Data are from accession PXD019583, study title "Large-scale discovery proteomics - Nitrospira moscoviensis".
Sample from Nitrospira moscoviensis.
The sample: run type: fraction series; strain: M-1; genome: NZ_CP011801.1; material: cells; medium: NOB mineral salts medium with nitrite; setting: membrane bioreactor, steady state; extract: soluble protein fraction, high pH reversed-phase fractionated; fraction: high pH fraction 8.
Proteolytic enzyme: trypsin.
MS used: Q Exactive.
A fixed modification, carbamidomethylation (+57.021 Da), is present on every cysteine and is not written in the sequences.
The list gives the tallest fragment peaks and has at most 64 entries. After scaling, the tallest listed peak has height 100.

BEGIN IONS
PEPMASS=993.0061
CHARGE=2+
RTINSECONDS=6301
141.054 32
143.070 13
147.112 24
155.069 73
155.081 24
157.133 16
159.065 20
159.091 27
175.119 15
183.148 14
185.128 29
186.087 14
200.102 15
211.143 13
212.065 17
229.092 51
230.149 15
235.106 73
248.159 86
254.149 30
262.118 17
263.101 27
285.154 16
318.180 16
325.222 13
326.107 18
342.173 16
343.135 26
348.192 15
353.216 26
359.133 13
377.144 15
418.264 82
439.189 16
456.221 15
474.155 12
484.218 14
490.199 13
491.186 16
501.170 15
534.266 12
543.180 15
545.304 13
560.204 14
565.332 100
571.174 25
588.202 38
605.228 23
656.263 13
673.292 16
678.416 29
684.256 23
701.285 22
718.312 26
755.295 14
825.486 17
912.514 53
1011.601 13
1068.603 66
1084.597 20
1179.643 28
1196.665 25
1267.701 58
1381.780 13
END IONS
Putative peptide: DFNNNLAQGVSFIFGITK
Est. probability: 0.99
Not ruled out: none in contention
Mods: none; Precursor mass error: -3.9 ppm; Protein: Transporter (NITMOv2_1616, A0A0K2GAS0); Location: 337-354; Protein's organism: Nitrospira moscoviensis; Neutral mass: 1983.998 Da; Order taken from the database: D1-F2, G9-V10, G15-I16
Ions assigned: {"y1": 147.112, "LA-CO internal": 157.133, "LA internal": 185.128, "QG internal": 186.087, "AQ internal": 200.102, "NN internal": 229.092, "y2-H2O": 230.149, "a2": 235.106, "y2": 248.159, "FN internal": 262.118, "b2": 263.101, "QGV internal": 285.154, "IFG internal": 318.180, "NNL internal": 342.173, "NNN internal": 343.135, "SFI internal": 348.192, "b3-H2O": 359.133, "b3": 377.144, "y4": 418.264, "NNNL internal": 456.221, "b4-NH3": 474.155, "FNNN internal": 490.199, "b4": 491.186, "y5": 565.332, "b5-NH3": 588.202, "b5": 605.228, "y6": 678.416, "b6-NH3": 701.285, "b6": 718.312, "y7": 825.486, "y8": 912.514, "y10": 1068.603, "y11-NH3": 1179.643, "y11": 1196.665, "y12": 1267.701}